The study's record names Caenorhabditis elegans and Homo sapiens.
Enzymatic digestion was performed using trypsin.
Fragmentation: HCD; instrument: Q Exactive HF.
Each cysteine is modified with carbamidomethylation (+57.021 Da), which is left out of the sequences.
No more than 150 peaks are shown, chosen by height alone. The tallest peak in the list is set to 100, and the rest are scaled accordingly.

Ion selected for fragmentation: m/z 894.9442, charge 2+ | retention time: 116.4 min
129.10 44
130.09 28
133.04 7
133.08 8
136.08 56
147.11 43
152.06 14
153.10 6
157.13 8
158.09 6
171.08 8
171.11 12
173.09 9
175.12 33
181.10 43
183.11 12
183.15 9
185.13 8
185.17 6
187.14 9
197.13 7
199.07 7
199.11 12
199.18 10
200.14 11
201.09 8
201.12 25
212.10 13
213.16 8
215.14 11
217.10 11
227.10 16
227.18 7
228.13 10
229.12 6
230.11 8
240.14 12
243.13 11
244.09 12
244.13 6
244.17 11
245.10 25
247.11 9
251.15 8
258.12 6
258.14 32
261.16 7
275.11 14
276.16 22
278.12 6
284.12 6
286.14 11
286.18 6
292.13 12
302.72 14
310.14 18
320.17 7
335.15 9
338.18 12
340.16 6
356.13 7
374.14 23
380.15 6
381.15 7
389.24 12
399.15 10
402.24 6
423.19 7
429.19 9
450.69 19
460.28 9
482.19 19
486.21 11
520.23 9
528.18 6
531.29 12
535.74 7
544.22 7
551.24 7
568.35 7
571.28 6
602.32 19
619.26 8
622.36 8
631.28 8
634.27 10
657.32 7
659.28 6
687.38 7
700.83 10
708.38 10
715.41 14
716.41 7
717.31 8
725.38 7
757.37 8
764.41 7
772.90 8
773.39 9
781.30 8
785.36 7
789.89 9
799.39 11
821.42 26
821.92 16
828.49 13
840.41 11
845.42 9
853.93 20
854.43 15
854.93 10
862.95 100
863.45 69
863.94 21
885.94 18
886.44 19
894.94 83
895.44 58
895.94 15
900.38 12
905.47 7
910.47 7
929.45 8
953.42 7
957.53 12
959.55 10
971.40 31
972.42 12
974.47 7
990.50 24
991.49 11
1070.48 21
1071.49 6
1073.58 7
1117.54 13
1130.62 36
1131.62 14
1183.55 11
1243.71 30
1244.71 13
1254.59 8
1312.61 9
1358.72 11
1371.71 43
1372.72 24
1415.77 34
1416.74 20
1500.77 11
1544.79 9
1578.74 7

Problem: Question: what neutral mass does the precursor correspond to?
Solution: The m/z less the proton mass (1.00728), all multiplied by 2, is 1787.874 Da.

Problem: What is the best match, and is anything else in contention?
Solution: M(+15.99)PEGDLGNTIREALEK, 99%

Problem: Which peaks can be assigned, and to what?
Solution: 147.11 -> y1, 276.16 -> y2, 389.24 -> y3, 460.28 -> y4, 959.55 -> y8, 1073.58 -> y9, 1130.62 -> y10, 1243.71 -> y11, 622.36 -> y11++, 1358.72 -> y12, 1415.77 -> y13, 708.38 -> y13++, 1544.79 -> y14, 772.90 -> y14++, 821.42 -> y15++, 245.10 -> b2, 374.14 -> b3, 659.28 -> b6, 700.83 -> b13++, 757.37 -> b14++, 129.10 -> y1-H2O, 130.09 -> y1-NH3, 258.14 -> y2-H2O, 181.10 -> b2-CH4SO, 310.14 -> b3-CH4SO, 356.13 -> b3-H2O, 482.19 -> b5-CH4SO, 528.18 -> b5-H2O, 1183.55 -> b11-NH3, 217.10 -> a2, 862.95 -> prec-CH4SO++, 885.94 -> prec-H2O++, 894.94 -> prec++, 284.12 -> internal-PEG, 286.14 -> internal-GDL, 399.15 -> internal-PEGD, 863.45 -> prec-CH4SO++ 13C, 863.94 -> prec-CH4SO++ 13C2, 886.44 -> prec-H2O++ 13C, 895.44 -> prec++ 13C, 1131.62 -> y10 13C, 1244.71 -> y11 13C